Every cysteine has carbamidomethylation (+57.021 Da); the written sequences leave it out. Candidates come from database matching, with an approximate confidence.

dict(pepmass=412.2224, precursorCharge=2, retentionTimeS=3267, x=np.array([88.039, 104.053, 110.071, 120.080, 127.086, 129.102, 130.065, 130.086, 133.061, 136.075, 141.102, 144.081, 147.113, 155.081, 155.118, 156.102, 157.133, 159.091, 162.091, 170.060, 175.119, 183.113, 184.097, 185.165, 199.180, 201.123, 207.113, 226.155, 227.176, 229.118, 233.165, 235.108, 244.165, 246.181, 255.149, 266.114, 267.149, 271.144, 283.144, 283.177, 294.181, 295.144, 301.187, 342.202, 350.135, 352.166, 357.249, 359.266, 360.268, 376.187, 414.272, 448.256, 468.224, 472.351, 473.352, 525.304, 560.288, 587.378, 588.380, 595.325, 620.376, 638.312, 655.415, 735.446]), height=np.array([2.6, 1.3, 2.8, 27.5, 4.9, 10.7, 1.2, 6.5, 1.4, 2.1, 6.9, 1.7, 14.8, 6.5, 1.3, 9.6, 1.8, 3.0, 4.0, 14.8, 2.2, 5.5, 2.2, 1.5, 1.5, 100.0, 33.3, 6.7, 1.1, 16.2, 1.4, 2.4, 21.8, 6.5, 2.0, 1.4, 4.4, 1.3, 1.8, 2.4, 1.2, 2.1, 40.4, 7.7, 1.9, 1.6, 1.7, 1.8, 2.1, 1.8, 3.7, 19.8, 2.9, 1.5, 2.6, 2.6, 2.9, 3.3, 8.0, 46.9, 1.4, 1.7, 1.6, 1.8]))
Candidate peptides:
- DIFFGPK, 0.99
Elemental formula: C41H58N8O10
Explained intensity: 67%
Backbone bonds with an ion: 5 of 6
Source protein: Scrapie-responsive protein 1 (SCRG1, A0A6J2DER4)
Location: 82-88
Precursor neutral mass: 822.430 Da
Fragment assignments: 88.039 (a1) | 120.080 (imm(F)) | 127.086 (internal GP-CO) | 129.102 (y1-H2O) | 130.086 (y1-NH3) | 147.113 (y1) | 155.081 (internal GP) | 201.123 (a2) | 226.155 (y2-H2O) | 229.118 (b2) | 244.165 (y2) | 267.149 (internal FF-CO) | 283.177 (y3-H2O) | 295.144 (internal FF) | 301.187 (y3) | 352.166 (internal FFG) | 376.187 (b3) | 448.256 (y4) | 595.325 (y5)
Likely co-fragmented peptide: SFDLLVK (2+), giving 235.108 (b2) | 246.181 (y2) | 350.135 (b3) | 359.266 (y3) | 472.351 (y4) | 587.378 (y5)

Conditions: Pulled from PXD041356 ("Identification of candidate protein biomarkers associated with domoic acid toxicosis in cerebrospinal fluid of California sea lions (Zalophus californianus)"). Sample from Zalophus californianus. The sample: material: cerebrospinal fluid; setting: stranded animals in rehabilitation, collected post-mortem. Proteins were digested with trypsin. MS/MS acquired on Orbitrap Fusion Lumos.